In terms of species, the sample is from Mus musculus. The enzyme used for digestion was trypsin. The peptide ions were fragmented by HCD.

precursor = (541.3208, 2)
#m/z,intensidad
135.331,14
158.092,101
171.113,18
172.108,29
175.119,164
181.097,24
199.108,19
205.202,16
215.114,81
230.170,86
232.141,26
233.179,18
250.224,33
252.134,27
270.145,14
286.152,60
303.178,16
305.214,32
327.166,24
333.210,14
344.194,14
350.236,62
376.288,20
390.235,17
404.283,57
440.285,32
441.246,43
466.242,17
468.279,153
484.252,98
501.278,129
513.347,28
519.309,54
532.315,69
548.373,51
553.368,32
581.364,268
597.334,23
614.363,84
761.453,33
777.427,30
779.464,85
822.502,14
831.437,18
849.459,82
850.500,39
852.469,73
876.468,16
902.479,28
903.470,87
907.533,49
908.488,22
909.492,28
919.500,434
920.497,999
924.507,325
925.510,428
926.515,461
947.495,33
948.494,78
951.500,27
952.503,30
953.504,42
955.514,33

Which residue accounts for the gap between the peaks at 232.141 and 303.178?
Gap 71.037: alanine (A), residue mass 71.037.

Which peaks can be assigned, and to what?
b2 (581.364), y1 (175.119), b1 (468.279), y5 (501.278), y1-NH3 (158.092), y5-NH3 (484.252), b4 (779.464), y6 (614.363), y2-NH3 (215.114), precursor-H2O++ (532.315), y3-NH3 (286.152), b5 (850.500), b4-H2O (761.453), a1 (440.285), tag ion (305.214), a2 (553.368), int(PTA-H2O) (252.134), y2 (232.141), int(PTAG) (327.166), y6-NH3 (597.334), y3 (303.178), int(PTA) (270.145), a5 (822.502)

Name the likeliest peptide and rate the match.
(tmtpro)-YLPTAGR, probability 98%

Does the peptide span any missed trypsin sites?
None were missed.

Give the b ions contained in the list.
b1, b2, b4 and b5.

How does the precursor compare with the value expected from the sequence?
Computed m/z 541.3199, giving +1.7 ppm error.